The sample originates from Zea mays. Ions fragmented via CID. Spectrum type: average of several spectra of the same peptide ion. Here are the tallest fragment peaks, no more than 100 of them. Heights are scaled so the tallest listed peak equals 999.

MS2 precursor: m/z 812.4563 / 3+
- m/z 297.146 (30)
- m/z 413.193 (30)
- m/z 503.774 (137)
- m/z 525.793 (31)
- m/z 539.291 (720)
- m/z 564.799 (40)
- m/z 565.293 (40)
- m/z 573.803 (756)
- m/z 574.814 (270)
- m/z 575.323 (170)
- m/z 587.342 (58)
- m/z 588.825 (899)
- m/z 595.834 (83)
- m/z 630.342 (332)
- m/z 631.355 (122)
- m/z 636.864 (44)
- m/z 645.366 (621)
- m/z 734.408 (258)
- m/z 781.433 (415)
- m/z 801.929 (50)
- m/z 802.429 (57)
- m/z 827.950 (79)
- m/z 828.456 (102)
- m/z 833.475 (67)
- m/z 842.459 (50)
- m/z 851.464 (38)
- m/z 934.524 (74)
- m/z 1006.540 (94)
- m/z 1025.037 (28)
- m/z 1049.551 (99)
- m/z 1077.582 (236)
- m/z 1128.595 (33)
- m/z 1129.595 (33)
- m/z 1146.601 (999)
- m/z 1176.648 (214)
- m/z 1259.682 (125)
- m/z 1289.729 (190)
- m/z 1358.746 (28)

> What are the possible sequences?
#1 KPVDIEVPQAVLPDTVFEAVLR (confidence 0.99)

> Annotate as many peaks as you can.
1146.601 -> y10, 588.825 -> b11^2+, 573.803 -> y10^2+, 539.291 -> b10^2+, 645.366 -> b12^2+, 781.433 -> b7, 630.342 -> y11^2+, 734.408 -> y6, 1077.582 -> b10, 1176.648 -> b11, 1289.729 -> b12, 503.774 -> b9^2+, 1259.682 -> y11, 828.456 -> y15^2+ 13C, 1049.551 -> y9, 1006.540 -> b9, 827.950 -> y15^2+, 934.524 -> y8, 833.475 -> y7, 587.342 -> y5, 802.429 -> b15^2+ 13C, 842.459 -> b16-H2O^2+, 801.929 -> b15^2+, 564.799 -> y10-H2O^2+, 565.293 -> y10-NH3^2+, 851.464 -> b16^2+, 1129.595 -> y10-H2O 13C, 1128.595 -> y10-H2O, 413.193 -> internal-PDTV, 1025.037 -> b19^2+, 1358.746 -> y12

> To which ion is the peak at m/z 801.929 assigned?
The signal at m/z 801.929 is annotated b15^2+: the first 15 residues (KPVDIEVPQAVLPDT), charge 2+.

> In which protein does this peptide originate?
Cytochrome f (petA, P46617), residues 64 to 85.

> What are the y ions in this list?
y5, y6, y7, y8, y9, y10, y11, y12 and y15.

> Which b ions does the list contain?
b7, b9, b10, b11, b12, b15, b16 and b19.